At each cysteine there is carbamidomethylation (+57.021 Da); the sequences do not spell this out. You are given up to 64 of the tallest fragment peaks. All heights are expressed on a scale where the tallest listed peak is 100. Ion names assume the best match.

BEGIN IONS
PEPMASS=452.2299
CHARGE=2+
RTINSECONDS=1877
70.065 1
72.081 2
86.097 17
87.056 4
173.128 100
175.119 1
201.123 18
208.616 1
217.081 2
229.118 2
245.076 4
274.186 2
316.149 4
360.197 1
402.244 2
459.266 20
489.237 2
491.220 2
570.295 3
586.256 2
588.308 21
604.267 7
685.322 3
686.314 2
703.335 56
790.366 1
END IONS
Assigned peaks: y2 274.186; y3 402.244; y4 459.266; y5 588.308; y6 703.335; b2 201.123; b3 316.149; y5-H2O 570.295; y6-H2O 685.322; y6-NH3 686.314; a2 173.128; int. DE-CO 217.081; int. LD 229.118; int. DE 245.076; imm(V) 72.081; imm(L/I) 86.097
Match: SLDEGQRV (confident, 99%)
Mods: none | Theoretical neutral mass: 902.4458 Da | Precursor mass error: -0.6 ppm | Backbone bonds with an ion: 5 of 7 | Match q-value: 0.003 | From protein: Cold shock protein CspA (RAM_23000, A0A9R0U9V4) | Organism: Amycolatopsis mediterranei | Neutral mass: 902.445 Da

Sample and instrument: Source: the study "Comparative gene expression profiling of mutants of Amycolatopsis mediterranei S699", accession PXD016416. This one is from Amycolatopsis mediterranei S699. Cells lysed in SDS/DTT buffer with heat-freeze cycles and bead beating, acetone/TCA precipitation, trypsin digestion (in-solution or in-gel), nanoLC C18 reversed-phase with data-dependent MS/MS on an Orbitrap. Experimental condition: material: cells. Proteins were cut into peptides with trypsin. Tandem mass spectra were obtained on Q Exactive.